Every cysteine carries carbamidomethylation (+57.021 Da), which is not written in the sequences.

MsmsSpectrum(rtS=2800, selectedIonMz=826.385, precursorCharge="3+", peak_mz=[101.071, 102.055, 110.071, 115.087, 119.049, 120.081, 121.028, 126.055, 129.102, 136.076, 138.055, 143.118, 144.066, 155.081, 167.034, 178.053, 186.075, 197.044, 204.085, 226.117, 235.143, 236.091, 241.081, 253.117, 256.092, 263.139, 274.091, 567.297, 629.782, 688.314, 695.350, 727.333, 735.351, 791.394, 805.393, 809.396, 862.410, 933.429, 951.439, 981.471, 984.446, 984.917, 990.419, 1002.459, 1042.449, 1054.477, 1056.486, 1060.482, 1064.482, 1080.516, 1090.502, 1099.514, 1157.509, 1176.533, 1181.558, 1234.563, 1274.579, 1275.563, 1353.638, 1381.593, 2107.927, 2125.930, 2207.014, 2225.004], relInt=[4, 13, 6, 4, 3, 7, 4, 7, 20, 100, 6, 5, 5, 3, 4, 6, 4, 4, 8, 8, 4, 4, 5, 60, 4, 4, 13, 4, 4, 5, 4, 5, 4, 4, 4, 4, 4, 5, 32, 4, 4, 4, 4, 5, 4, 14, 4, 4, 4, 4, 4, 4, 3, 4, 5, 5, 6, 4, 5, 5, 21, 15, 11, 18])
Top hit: KVQYESSEPADFKVDEDGTVYA (high)
Chemical formula: C109H161N25O41
Intensity explained: 58%
Protein: Cadherin-2 (Cdh2, P15116)
Location: 68-89
Species: Mus musculus
Residues whose order the peaks leave open: K1-E8, P9-D11, F12-D15, E16-D17, G18-T19, Y21-A22
Identified fragments: 101.071 immonium Q, 102.055 immonium E, 120.081 immonium F, 136.076 immonium Y, 235.143 VY-28 internal, 253.117 y2, 263.139 VY internal, 862.410 b15^2+, 933.429 b8-18, 951.439 b8, 984.446 b17^2+, 1054.477 b19-18^2+, 1234.563 b11, 2107.927 b19-18, 2125.930 b19, 2207.014 b20-18, 2225.004 b20

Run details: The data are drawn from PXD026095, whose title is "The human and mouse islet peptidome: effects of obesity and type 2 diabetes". Organisms in this study: Homo sapiens and Mus musculus. The samples were not digested with a protease. Analysis was carried out on Q Exactive.